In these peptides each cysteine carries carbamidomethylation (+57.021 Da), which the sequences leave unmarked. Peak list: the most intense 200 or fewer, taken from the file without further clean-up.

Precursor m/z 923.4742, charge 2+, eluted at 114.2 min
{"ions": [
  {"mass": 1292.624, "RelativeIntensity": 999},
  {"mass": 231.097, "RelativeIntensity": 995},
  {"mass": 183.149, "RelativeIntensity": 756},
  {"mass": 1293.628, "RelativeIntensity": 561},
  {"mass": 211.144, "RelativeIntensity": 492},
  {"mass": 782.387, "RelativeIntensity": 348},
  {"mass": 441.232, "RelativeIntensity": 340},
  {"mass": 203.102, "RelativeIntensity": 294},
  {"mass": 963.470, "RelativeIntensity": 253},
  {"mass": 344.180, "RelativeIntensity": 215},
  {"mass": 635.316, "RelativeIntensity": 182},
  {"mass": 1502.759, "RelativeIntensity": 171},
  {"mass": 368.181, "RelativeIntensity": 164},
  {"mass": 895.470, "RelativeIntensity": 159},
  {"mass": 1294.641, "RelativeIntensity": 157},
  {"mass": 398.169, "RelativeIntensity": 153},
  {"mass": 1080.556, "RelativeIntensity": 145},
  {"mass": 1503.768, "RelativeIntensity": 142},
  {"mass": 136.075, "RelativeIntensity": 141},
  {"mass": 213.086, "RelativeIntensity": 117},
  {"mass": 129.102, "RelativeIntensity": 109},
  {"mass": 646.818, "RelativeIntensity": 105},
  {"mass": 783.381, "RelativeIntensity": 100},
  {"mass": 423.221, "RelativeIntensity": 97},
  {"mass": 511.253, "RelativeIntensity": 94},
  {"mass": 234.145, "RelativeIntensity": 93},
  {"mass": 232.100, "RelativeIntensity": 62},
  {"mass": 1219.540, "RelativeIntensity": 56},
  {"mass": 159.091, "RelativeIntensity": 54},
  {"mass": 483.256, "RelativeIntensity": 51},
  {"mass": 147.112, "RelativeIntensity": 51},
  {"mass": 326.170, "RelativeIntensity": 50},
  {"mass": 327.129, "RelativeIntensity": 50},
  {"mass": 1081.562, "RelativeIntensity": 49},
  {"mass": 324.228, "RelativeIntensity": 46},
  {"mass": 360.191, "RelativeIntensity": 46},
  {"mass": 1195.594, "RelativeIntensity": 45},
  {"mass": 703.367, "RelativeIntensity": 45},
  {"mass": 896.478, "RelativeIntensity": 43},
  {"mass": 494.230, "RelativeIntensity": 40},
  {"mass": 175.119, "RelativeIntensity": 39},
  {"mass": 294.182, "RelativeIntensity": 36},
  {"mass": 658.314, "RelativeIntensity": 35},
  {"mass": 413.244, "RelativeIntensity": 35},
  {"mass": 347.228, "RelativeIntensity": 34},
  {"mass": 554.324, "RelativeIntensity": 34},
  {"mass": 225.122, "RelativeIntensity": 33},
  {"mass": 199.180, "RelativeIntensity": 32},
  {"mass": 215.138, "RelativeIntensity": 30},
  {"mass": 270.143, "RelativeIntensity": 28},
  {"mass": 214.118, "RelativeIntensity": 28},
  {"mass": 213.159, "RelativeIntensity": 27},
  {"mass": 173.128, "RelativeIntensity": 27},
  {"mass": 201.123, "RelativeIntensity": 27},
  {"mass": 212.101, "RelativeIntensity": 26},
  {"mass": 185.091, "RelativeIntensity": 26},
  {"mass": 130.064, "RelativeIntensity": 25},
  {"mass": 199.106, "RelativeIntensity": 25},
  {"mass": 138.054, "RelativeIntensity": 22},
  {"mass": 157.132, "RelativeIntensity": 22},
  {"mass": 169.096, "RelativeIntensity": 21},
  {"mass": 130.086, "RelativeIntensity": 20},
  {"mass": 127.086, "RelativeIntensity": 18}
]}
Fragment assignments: y1 147.112; y2 234.145; y3 347.228; y6 635.316; y7 782.387; y8 895.470; y10 1080.556; y11 1195.594; y12 1292.624; y12++ 646.818; y13++ 703.367; y14 1502.759; b2 231.097; b3 344.180; b4 441.232; b5 554.324; y1-H2O 129.102; y1-NH3 130.086; b2-H2O 213.086; b3-H2O 326.170; b4-H2O 423.221; a2 203.102; int. LS-CO 173.128; int. LP-CO 183.149; int. LS 201.123; int. LP 211.144; int. LPI 324.228; int. PDN 327.129; int. PDNA 398.169; int. PDNAL 511.253; int. PDNALF 658.314; b2 M+1 232.100; y8 M+1 896.478; y10 M+1 1081.562; y12 M+1 1293.628; y12 M+2 1294.641; y14 M+1 1503.768
Likeliest peptide: TELPIPDNALFCGALSK
P(correct): 0.99
Elemental formula: C82H132N20O26S
Precursor error: -0.2 ppm
Explained intensity: 84%
Bonds covered: 12 of 16
Observed mass: 1844.934 Da
Stretches of unproven order: T1-E2, N8-A9, C12-A14

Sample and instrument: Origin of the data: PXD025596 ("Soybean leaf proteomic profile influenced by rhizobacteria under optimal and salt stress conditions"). This one is from Glycine max. Conditions of this sample: material: leaf; setting: growth chamber, vermiculite; time: 28 days after planting. Digestion of the proteins employed trypsin. The spectra were recorded on Q Exactive HF.